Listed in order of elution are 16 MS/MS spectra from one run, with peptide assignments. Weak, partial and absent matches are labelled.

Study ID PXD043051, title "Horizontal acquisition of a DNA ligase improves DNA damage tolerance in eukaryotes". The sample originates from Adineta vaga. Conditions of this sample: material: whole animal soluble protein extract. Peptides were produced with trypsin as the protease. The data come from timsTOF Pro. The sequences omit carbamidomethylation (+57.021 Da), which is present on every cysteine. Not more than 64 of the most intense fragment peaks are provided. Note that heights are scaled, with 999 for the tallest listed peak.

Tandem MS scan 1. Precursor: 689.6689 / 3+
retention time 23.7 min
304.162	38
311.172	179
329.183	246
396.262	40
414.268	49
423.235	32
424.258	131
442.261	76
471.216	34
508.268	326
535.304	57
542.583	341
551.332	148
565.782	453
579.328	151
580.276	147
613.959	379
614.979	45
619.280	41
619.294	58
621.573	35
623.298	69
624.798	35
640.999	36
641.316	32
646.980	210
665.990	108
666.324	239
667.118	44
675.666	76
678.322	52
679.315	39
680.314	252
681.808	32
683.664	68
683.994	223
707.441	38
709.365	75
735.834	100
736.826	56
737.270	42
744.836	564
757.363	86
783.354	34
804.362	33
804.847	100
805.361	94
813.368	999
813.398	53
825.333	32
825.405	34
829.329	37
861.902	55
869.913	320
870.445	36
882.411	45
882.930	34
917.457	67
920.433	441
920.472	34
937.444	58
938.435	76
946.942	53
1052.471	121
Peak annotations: 304.16 -> y2 +ER | 565.78 -> y9^2+ | 623.30 -> y10^2+ +D | 680.31 -> y11^2+ +N | 744.84 -> y12^2+ +E | 813.37 -> y13^2+ +H | 869.91 -> y14^2+ +I | 920.43 -> y15^2+ +T | 613.96 -> y15^3+ | 646.98 -> y16^3+ +V | 665.99 -> y17^3+ +G | 329.18 -> b4 | 442.26 -> b5 +I | 579.33 -> b6 +H | 937.44 -> b9 +END | 825.41 -> b15^2+ | 882.41 -> b16^2+ +N | 946.94 -> b17^2+ +E | 735.83 -> y12-H2O^2+ | 804.36 -> y13-H2O^2+ | 804.85 -> y13-NH3^2+ | 311.17 -> b4-H2O | 424.26 -> b5-H2O | 938.44 -> b17-NH3^2+ | 414.27 -> a5 | 551.33 -> a6 | 683.66 -> p-H2O^3+ | 683.99 -> p-NH3^3+ | 666.32 -> y17^3+ 13C
Best match: AGVTIHENDEQLRADNER 0.99
Calculated mass: 2065.9777 Da
Mass error: +3.5 ppm

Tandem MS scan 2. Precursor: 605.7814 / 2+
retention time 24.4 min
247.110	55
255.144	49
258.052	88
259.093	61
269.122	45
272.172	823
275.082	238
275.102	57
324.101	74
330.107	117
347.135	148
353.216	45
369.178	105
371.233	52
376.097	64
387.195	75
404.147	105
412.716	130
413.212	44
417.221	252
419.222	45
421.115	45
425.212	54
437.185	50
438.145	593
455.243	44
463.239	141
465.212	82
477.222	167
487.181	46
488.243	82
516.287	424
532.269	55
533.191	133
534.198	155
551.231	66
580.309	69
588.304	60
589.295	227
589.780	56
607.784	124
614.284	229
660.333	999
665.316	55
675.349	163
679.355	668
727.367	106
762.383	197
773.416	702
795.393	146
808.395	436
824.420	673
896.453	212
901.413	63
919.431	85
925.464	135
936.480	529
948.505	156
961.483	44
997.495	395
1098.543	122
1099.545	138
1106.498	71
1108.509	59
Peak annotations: 272.17 -> y2 +PR | 488.24 -> y4 +TD | 589.30 -> y5 +T | 660.33 -> y6 +A | 773.42 -> y7 +I | 936.48 -> y8 +Y | 275.08 -> b2 +NC | 438.15 -> b3 +Y | 551.23 -> b4 +I | 255.14 -> y2-NH3 | 258.05 -> b2-NH3 | 421.12 -> b3-NH3 | 534.20 -> b4-NH3 | 437.19 -> int(CYI)
Best match: NCYIATTDPR 0.99
Calculated mass: 1209.5448 Da
Mass error: +2.8 ppm

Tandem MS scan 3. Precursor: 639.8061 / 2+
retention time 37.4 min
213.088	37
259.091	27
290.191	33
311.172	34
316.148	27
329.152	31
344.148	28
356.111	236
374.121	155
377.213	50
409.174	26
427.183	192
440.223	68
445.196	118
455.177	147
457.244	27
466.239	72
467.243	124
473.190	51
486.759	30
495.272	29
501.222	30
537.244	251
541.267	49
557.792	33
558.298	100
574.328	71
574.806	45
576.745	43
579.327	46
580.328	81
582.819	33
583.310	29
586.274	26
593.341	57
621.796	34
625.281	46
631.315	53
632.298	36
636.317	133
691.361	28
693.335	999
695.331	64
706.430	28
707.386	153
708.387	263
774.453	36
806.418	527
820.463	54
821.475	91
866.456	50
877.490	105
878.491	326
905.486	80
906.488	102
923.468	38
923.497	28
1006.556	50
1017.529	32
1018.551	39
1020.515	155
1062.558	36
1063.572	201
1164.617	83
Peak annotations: 377.21 -> y3 +TTR | 537.24 -> y4 +C | 636.32 -> y5 +V | 693.34 -> y6 +G | 806.42 -> y7 +L | 905.49 -> y8 +V | 1020.52 -> y9 +D | 259.09 -> b2 +EE | 374.12 -> b3 +D | 473.19 -> b4 +V | 586.27 -> b5 +L | 356.11 -> b3-H2O | 455.18 -> b4-H2O | 625.28 -> b6-H2O | 445.20 -> a4 | 344.15 -> int(EDV)
Best match: EEDVLGVCTTR 0.99
Calculated mass: 1277.5922 Da
Mass error: +4.3 ppm
Likely interfering peptide: ITGQGLQIQYR (2+), giving 457.24 -> b5 | 466.24 -> y3 | 579.33 -> y4 | 707.39 -> y5 | 820.46 -> y6 | 877.49 -> y7

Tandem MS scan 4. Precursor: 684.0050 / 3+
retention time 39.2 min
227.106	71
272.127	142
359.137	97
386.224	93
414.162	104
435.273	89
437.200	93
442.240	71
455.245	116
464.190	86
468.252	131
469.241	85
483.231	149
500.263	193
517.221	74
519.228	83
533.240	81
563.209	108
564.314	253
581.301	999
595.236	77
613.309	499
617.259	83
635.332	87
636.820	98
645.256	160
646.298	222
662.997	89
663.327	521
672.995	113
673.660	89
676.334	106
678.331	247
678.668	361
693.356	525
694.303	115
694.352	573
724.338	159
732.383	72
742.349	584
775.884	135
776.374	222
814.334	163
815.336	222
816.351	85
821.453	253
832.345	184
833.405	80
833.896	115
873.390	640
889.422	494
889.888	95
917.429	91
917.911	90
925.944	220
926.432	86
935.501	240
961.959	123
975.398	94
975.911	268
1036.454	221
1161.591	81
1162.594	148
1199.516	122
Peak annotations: 435.27 -> y3 +FIR | 564.31 -> y4 +E | 693.36 -> y5 +E | 821.45 -> y6 +K | 935.50 -> y7 +N | 468.25 -> y7^2+ | 1161.59 -> y9 +PE | 581.30 -> y9^2+ | 694.35 -> y11^2+ +PE | 775.88 -> y12^2+ +Y | 925.94 -> y14^2+ +WN | 386.22 -> b3 +KAW | 500.26 -> b4 +N | 663.33 -> b5 +Y | 889.42 -> b7 +PE | 676.33 -> y5-NH3 | 636.82 -> y10-H2O^2+ | 917.43 -> y14-NH3^2+ | 483.23 -> b4-NH3 | 646.30 -> b5-NH3 | 873.39 -> b14-NH3^2+ | 635.33 -> a5 | 678.33 -> p-NH3^3+ | 469.24 -> int(PENK) | 678.67 -> p-NH3^3+ 13C
Best match: KAWNYPEPENKEEFIR 0.99
Calculated mass: 2048.9956 Da
Mass error: -1.2 ppm
Likely interfering peptide: VGDFNESTYYMEGNTGHK (3+), giving 272.13 -> b3 | 442.24 -> y4 | 533.24 -> b5 | 613.31 -> y6 | 742.35 -> y7 | 1036.45 -> y9 | 1199.52 -> y10

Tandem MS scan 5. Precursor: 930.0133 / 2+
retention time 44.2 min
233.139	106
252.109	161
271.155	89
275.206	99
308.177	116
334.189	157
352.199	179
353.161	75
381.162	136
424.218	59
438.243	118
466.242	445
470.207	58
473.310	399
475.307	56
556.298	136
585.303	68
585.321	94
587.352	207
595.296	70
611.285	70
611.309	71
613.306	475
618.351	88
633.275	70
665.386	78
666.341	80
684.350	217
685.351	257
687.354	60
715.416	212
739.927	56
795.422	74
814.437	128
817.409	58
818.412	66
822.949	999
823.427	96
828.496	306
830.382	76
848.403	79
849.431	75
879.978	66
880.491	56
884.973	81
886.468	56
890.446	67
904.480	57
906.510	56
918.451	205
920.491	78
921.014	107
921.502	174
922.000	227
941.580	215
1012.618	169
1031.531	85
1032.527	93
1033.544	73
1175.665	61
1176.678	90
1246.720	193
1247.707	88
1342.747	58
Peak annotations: 275.21 -> y2 +KK | 473.31 -> y4 +PT | 587.35 -> y5 +N | 715.42 -> y6 +Q | 828.50 -> y7 +L | 941.58 -> y8 +I | 1012.62 -> y9 +A | 1246.72 -> y11 +AY | 822.95 -> y14^2+ +HNF | 352.20 -> b3 +TIH | 466.24 -> b4 +N | 613.31 -> b5 +F | 684.35 -> b6 +A | 918.45 -> b8 +YA | 1031.53 -> b9 +I | 814.44 -> y14-NH3^2+ | 334.19 -> b3-H2O | 595.30 -> b5-H2O | 666.34 -> b6-H2O | 830.38 -> b7-NH3 | 685.35 -> b12-NH3^2+ | 921.01 -> p-H2O^2+ | 921.50 -> p-NH3^2+ | 252.11 -> int(HN) | 922.00 -> p-NH3^2+ 13C | 1032.53 -> b9 13C
Best match: TIHNFAYAILQNPTKK 0.99
Calculated mass: 1858.0101 Da
Mass error: +1.0 ppm

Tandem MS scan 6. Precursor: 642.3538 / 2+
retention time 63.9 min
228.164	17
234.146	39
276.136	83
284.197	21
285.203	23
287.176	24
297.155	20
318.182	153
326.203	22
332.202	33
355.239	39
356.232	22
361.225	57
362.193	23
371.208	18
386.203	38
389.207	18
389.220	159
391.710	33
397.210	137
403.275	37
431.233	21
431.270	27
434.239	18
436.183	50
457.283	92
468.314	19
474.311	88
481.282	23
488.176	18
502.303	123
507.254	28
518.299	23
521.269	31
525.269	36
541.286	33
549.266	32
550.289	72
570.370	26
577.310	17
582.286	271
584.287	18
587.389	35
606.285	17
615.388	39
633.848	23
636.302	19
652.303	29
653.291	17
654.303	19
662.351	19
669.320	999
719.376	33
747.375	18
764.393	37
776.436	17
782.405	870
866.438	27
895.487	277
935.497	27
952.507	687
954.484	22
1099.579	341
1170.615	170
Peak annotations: 234.15 -> y2 +SK | 397.21 -> y3 +Y | 525.27 -> y4 +Q | 582.29 -> y5 +G | 669.32 -> y6 +S | 782.41 -> y7 +L | 391.71 -> y7^2+ | 895.49 -> y8 +L | 952.51 -> y9 +G | 1099.58 -> y10 +F | 550.29 -> y10^2+ | 1170.62 -> y11 +A | 332.20 -> b3 +LAF | 389.22 -> b4 +G | 502.30 -> b5 +L | 615.39 -> b6 +L | 507.25 -> y4-H2O | 652.30 -> y6-NH3 | 764.39 -> y7-H2O | 935.50 -> y9-NH3 | 541.29 -> y10-H2O^2+ | 577.31 -> y11-NH3^2+ | 371.21 -> b4-H2O | 361.23 -> a4 | 474.31 -> a5 | 587.39 -> a6 | 633.85 -> p-NH3^2+ | 276.14 -> int(AFG) | 284.20 -> int(GLL) | 318.18 -> int(FGL) | 386.20 -> int(LSGQ) | 436.18 -> int(SGQY)
Best match: LAFGLLSGQYSK 0.99
Calculated mass: 1282.6921 Da
Mass error: +0.7 ppm

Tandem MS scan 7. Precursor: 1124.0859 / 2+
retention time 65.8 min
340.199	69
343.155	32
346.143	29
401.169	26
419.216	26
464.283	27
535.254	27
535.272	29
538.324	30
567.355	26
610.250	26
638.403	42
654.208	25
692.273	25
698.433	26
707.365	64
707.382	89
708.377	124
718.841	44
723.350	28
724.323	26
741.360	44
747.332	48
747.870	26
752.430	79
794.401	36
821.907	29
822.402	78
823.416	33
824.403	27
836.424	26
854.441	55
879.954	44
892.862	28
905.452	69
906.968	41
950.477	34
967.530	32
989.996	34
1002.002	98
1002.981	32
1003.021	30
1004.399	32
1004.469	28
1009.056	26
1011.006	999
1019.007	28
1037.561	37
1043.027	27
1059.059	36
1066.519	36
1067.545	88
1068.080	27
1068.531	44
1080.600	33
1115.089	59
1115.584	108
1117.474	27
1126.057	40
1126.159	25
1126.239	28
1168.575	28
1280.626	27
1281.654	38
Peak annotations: 707.38 -> y7 | 822.40 -> y8 +D | 1066.52 -> y10 +MI | 905.45 -> y17^2+ | 1011.01 -> y19^2+ +PN | 1067.55 -> y20^2+ +I | 752.43 -> b7 | 967.53 -> b9 +NT | 1080.60 -> b10 +L | 1002.00 -> y19-H2O^2+ | 950.48 -> b9-NH3 | 1115.09 -> p-H2O^2+ | 1115.58 -> p-NH3^2+ | 340.20 -> int(PNK)
Best match: IIPNKADNTLTMIDTGIGMTK 0.90
Calculated mass: 2246.1650 Da
Mass error: -3.5 ppm

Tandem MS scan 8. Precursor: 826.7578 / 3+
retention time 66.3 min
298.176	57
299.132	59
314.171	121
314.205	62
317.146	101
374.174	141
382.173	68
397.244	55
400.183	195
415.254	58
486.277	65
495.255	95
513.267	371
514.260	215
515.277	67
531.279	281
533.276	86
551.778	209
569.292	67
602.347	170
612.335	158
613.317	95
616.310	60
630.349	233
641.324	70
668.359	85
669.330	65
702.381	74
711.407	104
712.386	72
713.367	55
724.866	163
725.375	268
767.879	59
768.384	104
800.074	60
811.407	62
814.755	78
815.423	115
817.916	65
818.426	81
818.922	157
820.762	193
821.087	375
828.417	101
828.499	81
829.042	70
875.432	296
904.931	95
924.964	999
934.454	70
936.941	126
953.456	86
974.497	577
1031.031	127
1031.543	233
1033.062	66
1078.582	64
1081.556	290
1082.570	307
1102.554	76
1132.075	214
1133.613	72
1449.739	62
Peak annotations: 953.46 -> y7 | 724.87 -> y12^2+ | 768.38 -> y13^2+ +S | 817.92 -> y14^2+ +V | 875.43 -> y15^2+ +D | 924.96 -> y16^2+ +V | 974.50 -> y17^2+ +V | 1031.03 -> y18^2+ +L | 1081.56 -> y19^2+ +T | 1132.08 -> y20^2+ +T | 317.15 -> b3 +TNT | 531.28 -> b5 +TL | 630.35 -> b6 +V | 299.13 -> b3-H2O | 400.18 -> b4-H2O | 513.27 -> b5-H2O | 514.26 -> b5-NH3 | 612.34 -> b6-H2O | 613.32 -> b6-NH3 | 711.41 -> b7-H2O | 712.39 -> b7-NH3 | 602.35 -> a6 | 820.76 -> p-H2O^3+ | 821.09 -> p-NH3^3+ | 314.17 -> int(VVD) | 314.21 -> int(TLV) | 415.25 -> int(TTLV)
Best match: TNTTLVVDVSPAVVEKYEQEEK 0.90
Calculated mass: 2477.2537 Da
Mass error: -0.9 ppm

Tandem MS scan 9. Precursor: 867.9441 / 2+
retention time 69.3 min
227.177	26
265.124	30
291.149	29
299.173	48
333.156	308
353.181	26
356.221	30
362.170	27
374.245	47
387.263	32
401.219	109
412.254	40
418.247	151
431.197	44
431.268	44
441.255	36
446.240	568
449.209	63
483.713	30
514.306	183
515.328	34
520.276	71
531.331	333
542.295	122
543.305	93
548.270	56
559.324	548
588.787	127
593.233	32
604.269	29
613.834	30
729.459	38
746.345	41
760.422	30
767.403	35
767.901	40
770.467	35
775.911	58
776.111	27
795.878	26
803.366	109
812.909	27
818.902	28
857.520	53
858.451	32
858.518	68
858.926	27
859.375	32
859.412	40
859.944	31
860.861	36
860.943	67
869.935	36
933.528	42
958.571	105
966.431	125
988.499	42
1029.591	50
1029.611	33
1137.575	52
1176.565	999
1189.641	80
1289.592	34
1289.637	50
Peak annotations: 746.35 -> y6 | 803.37 -> y7 +G | 966.43 -> y8 +Y | 483.71 -> y8^2+ | 1176.57 -> y10 +PL | 588.79 -> y10^2+ | 1289.64 -> y11 +I | 333.16 -> b3 +FGQ | 446.24 -> b4 +L | 559.32 -> b5 +I | 542.30 -> b5-NH3 | 418.25 -> a4 | 531.33 -> a5 | 227.18 -> int(LI) | 299.17 -> int(GQL) | 412.25 -> int(GQLI)
Best match: FGQLIPLYGNDQVDR 0.90
Calculated mass: 1733.8737 Da
Mass error: -0.0 ppm

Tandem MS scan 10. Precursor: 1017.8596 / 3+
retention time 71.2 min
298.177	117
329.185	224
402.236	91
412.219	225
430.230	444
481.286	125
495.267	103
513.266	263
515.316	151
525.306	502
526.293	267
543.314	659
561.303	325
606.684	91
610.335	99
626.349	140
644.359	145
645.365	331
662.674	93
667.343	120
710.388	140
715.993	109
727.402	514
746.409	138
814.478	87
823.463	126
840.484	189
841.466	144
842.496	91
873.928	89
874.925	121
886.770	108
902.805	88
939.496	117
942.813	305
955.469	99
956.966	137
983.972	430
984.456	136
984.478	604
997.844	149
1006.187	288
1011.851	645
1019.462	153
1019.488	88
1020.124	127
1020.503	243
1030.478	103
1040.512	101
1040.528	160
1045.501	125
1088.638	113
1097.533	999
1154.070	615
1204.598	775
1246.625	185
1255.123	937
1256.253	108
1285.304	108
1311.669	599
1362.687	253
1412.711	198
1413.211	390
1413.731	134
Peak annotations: 1097.53 -> y20^2+ | 1154.07 -> y21^2+ +L | 1255.12 -> y23^2+ +TT | 1311.67 -> y24^2+ +L | 1412.71 -> y26^2+ +TT | 329.19 -> b3 +INT | 430.23 -> b4 +T | 543.31 -> b5 +L | 644.36 -> b6 +T | 1204.60 -> b22^2+ | 1246.63 -> y23-NH3^2+ | 412.22 -> b4-H2O | 525.31 -> b5-H2O | 526.29 -> b5-NH3 | 626.35 -> b6-H2O | 727.40 -> b7-H2O | 840.48 -> b8-H2O | 841.47 -> b8-NH3 | 402.24 -> a4 | 1011.85 -> p-H2O^3+ | 1413.21 -> y26^2+ 13C
Best match: INTTLTTLDLDENQIGAEEAQHLGDALR 0.90
Calculated mass: 3050.5156 Da
Mass error: +13.5 ppm

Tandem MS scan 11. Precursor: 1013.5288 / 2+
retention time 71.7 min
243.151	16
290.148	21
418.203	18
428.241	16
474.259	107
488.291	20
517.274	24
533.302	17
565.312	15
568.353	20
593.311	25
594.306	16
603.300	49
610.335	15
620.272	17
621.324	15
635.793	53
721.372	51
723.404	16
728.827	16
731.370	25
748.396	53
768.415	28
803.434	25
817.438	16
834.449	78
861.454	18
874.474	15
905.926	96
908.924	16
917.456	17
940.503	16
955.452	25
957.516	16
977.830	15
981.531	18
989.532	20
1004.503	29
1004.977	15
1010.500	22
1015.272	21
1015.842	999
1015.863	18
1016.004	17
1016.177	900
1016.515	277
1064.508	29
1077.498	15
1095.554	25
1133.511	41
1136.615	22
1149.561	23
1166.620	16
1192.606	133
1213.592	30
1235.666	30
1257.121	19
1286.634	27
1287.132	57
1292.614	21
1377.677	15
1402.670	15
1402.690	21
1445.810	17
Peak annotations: 418.20 -> y4 | 517.27 -> y5 +V | 1095.55 -> y11 | 1192.61 -> y12 +P | 593.31 -> b5 | 721.37 -> b6 +Q | 834.45 -> b7 +I | 565.31 -> a5
Best match: FFQGLQIPDGGVHIVGGER 0.90
Calculated mass: 2025.0432 Da
Mass error: -0.1 ppm

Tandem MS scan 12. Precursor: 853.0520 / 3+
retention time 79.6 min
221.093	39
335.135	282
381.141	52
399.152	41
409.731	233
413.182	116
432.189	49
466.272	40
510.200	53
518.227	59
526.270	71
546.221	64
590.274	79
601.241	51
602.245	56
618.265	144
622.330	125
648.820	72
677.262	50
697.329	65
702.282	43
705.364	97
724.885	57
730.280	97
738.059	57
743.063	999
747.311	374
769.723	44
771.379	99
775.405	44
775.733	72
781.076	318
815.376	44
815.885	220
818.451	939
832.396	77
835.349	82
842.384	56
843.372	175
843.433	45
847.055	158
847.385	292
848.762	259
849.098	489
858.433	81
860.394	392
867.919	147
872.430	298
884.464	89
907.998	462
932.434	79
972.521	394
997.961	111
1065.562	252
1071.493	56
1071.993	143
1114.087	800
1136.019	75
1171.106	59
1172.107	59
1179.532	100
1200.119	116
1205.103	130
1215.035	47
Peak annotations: 835.35 -> y7 | 867.92 -> y15^2+ | 932.43 -> y16^2+ +E | 997.96 -> y17^2+ +M | 1071.49 -> y18^2+ +F | 1136.02 -> y19^2+ +E | 1179.53 -> y20^2+ +S | 1215.04 -> y21^2+ +A | 399.15 -> b4-NH3 | 546.22 -> b5-NH3 | 677.26 -> b6-NH3 | 847.06 -> p-H2O^3+ | 847.39 -> p-NH3^3+
Best match: QASEFMEPLDLFKGEPDESMEK 0.90
Calculated mass: 2556.1400 Da
Mass error: -2.3 ppm

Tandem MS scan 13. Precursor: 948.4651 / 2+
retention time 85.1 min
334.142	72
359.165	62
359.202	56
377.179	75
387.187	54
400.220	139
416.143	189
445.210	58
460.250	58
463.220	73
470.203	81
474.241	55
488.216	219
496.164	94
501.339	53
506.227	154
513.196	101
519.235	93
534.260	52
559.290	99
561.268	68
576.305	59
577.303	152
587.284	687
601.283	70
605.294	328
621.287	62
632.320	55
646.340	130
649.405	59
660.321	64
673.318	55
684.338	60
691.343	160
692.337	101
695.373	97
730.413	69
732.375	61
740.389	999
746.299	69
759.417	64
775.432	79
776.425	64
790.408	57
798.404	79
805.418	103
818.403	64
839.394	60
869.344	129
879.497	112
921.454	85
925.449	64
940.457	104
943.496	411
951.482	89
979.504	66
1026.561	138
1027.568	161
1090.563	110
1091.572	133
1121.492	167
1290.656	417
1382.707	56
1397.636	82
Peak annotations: 359.20 -> y3 +PSR | 519.24 -> y4 +C | 632.32 -> y5 +L | 818.40 -> y6 +W | 1121.49 -> y9 +GMD | 1397.64 -> y11 +YL | 400.22 -> b4 | 775.43 -> b7 +VYL
Best match: LTNAVYLGMDWLCPSR 0.90
Calculated mass: 1894.9070 Da
Mass error: +4.6 ppm
Likely interfering peptide: ADNDPPMQFTETFLLR (2+), giving 416.14 -> b4 | 513.20 -> b5 | 649.41 -> y5 | 869.34 -> b8 | 879.50 -> y7 | 1026.56 -> y8 | 1382.71 -> y11

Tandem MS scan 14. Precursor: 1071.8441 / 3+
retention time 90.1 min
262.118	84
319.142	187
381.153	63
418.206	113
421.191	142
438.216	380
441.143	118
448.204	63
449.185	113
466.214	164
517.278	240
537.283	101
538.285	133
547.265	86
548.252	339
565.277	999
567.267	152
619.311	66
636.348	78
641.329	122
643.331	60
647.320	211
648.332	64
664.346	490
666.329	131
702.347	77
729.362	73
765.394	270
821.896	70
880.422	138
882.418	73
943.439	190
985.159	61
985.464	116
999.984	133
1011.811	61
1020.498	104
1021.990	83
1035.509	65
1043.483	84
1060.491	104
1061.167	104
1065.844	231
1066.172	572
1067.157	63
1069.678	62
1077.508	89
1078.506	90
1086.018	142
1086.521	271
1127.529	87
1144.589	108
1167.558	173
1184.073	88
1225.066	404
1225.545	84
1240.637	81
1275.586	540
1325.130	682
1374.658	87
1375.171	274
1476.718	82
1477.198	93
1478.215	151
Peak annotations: 1144.59 -> y11 | 641.33 -> y12^2+ +H | 1035.51 -> y19^2+ | 1086.02 -> y20^2+ +T | 1167.56 -> y21^2+ +Y | 1225.07 -> y22^2+ +D | 1275.59 -> y23^2+ +T | 1325.13 -> y24^2+ +V | 1374.66 -> y25^2+ +V | 1476.72 -> y27^2+ +GF | 262.12 -> b2 +FN | 319.14 -> b3 +G | 466.21 -> b4 +F | 565.28 -> b5 +V | 664.35 -> b6 +V | 765.39 -> b7 +T | 880.42 -> b8 +D | 1043.48 -> b9 +Y | 1077.51 -> y20-NH3^2+ | 448.20 -> b4-H2O | 449.19 -> b4-NH3 | 547.27 -> b5-H2O | 548.25 -> b5-NH3 | 647.32 -> b6-NH3 | 438.22 -> a4 | 537.28 -> a5 | 636.35 -> a6 | 1065.84 -> p-H2O^3+ | 1066.17 -> p-NH3^3+ | 418.21 -> int(NGFV) | 1086.52 -> y20^2+ 13C | 1375.17 -> y25^2+ 13C
Best match: FNGFVVTDYTSINEMVDHGIGDLQEVSAR 0.90
Calculated mass: 3212.5084 Da
Mass error: +0.6 ppm

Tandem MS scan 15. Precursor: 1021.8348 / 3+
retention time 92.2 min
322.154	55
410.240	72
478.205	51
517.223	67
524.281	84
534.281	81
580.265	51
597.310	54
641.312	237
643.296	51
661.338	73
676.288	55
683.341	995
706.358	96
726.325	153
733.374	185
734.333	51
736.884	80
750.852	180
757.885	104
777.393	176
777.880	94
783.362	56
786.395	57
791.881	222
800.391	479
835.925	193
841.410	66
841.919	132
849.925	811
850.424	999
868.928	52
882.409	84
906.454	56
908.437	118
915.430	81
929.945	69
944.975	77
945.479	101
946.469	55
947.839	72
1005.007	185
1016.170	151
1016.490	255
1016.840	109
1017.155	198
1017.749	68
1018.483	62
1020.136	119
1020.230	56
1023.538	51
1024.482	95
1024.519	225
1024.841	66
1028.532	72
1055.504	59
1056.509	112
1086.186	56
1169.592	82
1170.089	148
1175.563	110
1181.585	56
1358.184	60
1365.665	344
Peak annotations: 944.98 -> y17^2+ | 1169.59 -> y22^2+ | 478.21 -> b3 +WYQ | 726.33 -> b5 +TF | 882.41 -> b7 +GV | 1175.56 -> b10 +GHV | 750.85 -> b13^2+ +PNN | 800.39 -> b14^2+ +V | 791.88 -> b14-NH3^2+ | 322.15 -> a2 | 1016.17 -> p-NH3^3+ | 945.48 -> y17^2+ 13C | 1170.09 -> y22^2+ 13C
Best match: WYQTFGVGHVPNNVIPNVFM(ox)AAAMDLR 0.45; alternatively WYQTFGVGHVPNNVIPNVFMAAAM(ox)DLR 0.15
Localization is not certain.

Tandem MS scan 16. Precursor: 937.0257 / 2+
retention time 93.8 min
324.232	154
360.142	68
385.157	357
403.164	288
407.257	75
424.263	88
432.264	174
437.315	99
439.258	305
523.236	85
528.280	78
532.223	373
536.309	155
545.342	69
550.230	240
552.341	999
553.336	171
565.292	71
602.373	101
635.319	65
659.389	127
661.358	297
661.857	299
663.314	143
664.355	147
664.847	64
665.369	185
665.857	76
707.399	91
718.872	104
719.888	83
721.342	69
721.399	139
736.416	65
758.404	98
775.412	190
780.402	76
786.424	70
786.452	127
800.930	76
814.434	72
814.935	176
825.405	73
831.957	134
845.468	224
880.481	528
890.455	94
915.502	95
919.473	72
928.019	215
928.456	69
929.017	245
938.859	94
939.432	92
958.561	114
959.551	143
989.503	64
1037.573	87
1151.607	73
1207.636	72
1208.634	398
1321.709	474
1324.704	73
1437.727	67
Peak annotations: 432.26 -> y3 +WVK | 545.34 -> y4 +L | 602.37 -> y5 +G | 659.39 -> y6 +G | 845.47 -> y7 +W | 958.56 -> y8 +I | 1321.71 -> y11 +PHE | 661.36 -> y11^2+ | 718.87 -> y12^2+ +D | 775.41 -> y13^2+ +I | 831.96 -> y14^2+ +I | 880.48 -> y15^2+ +P | 324.23 -> b3 +LPI | 437.32 -> b4 +I | 552.34 -> b5 +D | 786.45 -> b7 +PH | 915.50 -> b8 +E | 664.85 -> b12^2+ | 721.40 -> b13^2+ +L | 814.43 -> b14^2+ +W | 1207.64 -> y10-NH3 | 928.02 -> p-H2O^2+ | 439.26 -> int(PIID) | 536.31 -> int(PIIDP) | 661.86 -> y11^2+ 13C
Best match: LPIIDPHEIWGGLWVK 0.99
Calculated mass: 1872.0298 Da
Mass error: +3.8 ppm